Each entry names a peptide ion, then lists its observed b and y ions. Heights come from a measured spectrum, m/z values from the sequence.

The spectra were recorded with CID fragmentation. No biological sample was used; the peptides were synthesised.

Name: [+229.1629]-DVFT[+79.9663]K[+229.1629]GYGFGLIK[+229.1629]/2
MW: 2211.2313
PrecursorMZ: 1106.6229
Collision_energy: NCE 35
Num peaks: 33
345.197 13 b1
376.276 35 y1
432.281 1 y6²⁺
444.266 9 b2
489.360 15 y2
591.334 14 b3
602.444 6 y3
659.465 21 y4
675.349 25 b7²⁺
720.953 25 y9²⁺
772.348 3 b4
777.394 3 b9²⁺
805.905 6 b10²⁺
806.534 15 y5
811.460 3 y10²⁺
862.447 10 b11²⁺
863.555 47 y6
918.989 48 b12²⁺
934.528 67 y12²⁺
1026.619 21 y7
1083.640 50 y8
1129.606 2 b5
1186.627 6 b6
1349.691 16 b7
1406.712 4 b8
1440.898 100 y9
1553.781 7 b9
1610.802 3 b10
1621.912 2 y10
1723.886 5 b11
1768.980 2 y11
1836.970 16 b12
1868.049 6 y12

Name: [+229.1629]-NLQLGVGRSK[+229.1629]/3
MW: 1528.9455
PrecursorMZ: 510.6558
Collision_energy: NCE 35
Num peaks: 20
188.642 5 y1²⁺
344.213 33 b1
376.276 43 y1
388.253 5 y5²⁺
416.764 10 y6²⁺
457.297 33 b2
463.308 100 y2
473.306 24 y7²⁺
534.330 62 b8²⁺
537.335 33 y8²⁺
577.846 19 b9²⁺
585.356 90 b3
593.877 62 y9²⁺
676.430 10 y4
698.440 33 b4
755.461 76 b5
832.520 10 y6
854.530 19 b6
911.551 10 b7
945.604 10 y7

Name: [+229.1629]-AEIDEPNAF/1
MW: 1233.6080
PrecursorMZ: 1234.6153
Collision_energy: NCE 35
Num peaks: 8
430.250 14 b2
448.219 2 y4
543.334 11 b3
658.361 100 b4
787.404 88 b5
884.456 3 b6
998.499 18 b7
1069.536 39 b8

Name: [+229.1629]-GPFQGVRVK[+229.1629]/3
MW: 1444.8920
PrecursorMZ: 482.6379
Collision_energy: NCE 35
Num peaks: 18
188.642 5 y1²⁺
287.192 25 b1
316.226 5 y3²⁺
365.760 5 y4²⁺
376.276 100 y1
384.244 10 b2
394.271 15 y5²⁺
458.301 10 y6²⁺
475.344 75 y2
486.285 45 b7²⁺
531.313 55 b3
535.819 20 b8²⁺
580.361 60 y8²⁺
631.445 10 y3
659.371 45 b4
716.393 55 b5
787.535 10 y5
815.461 15 b6

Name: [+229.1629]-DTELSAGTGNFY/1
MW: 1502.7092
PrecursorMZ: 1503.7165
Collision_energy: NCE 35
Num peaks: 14
446.245 3 b2
575.287 29 b3
688.371 35 b4
729.320 1 y7
775.404 37 b5
816.352 3 y8
846.441 33 b6
903.462 25 b7
929.436 1 y9
1004.510 27 b8
1061.531 15 b9
1159.527 5 y11
1175.574 60 b10
1322.643 100 b11

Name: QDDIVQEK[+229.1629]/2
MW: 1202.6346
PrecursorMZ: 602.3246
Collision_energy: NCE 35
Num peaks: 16
244.093 3 b2
359.120 9 b3
366.726 3 y4²⁺
376.276 69 y1
423.268 3 y5²⁺
472.204 23 b4
480.782 3 y6²⁺
505.318 50 y2
538.295 7 y7²⁺
571.272 41 b5
633.377 100 y3
699.331 9 b6
732.445 66 y4
828.373 14 b7
845.529 10 y5
960.556 9 y6

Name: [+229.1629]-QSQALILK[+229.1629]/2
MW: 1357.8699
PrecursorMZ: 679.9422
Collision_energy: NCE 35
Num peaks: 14
358.229 51 b1
376.276 78 y1
445.261 22 b2
489.360 100 y2
573.319 47 b3
602.444 71 y3
644.357 62 b4
715.528 49 y4
757.441 89 b5
786.565 52 y5
870.525 96 b6
914.624 26 y6
983.609 61 b7
1001.656 96 y7

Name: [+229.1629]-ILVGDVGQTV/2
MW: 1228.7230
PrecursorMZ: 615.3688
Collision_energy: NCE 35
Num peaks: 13
219.134 33 y2
343.254 14 b1
404.214 14 y4
456.338 14 b2
503.282 14 y5
555.407 24 b3
675.331 19 y7
727.455 24 b5
774.399 14 y8
826.524 62 b6
883.545 10 b7
887.483 19 y9
1011.604 100 b8

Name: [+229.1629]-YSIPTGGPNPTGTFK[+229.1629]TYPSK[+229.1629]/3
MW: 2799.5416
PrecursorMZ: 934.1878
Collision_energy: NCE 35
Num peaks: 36
376.276 7 y1
393.234 9 b1
463.308 3 y2
480.266 23 b2
560.361 24 y3
591.368 4 y6²⁺
593.350 28 b3
664.903 4 y7²⁺
715.426 3 y8²⁺
723.424 12 y4
743.937 4 y9²⁺
791.450 4 b5
794.461 2 y10²⁺
824.472 10 y5
842.987 26 y11²⁺
848.472 4 b6
900.009 2 y12²⁺
905.493 7 b7
948.535 7 y13²⁺
977.046 9 y14²⁺
989.046 11 b15²⁺
1005.557 13 y15²⁺
1039.570 10 b16²⁺
1056.080 2 y16²⁺
1104.607 100 y17²⁺
1116.589 8 b9
1121.101 7 b17²⁺
1161.149 7 y18²⁺
1181.729 5 y6
1204.665 8 y19²⁺
1213.641 2 b10
1314.689 4 b11
1328.798 3 y7
1429.846 1 y8
1486.867 4 y9
1684.967 2 y11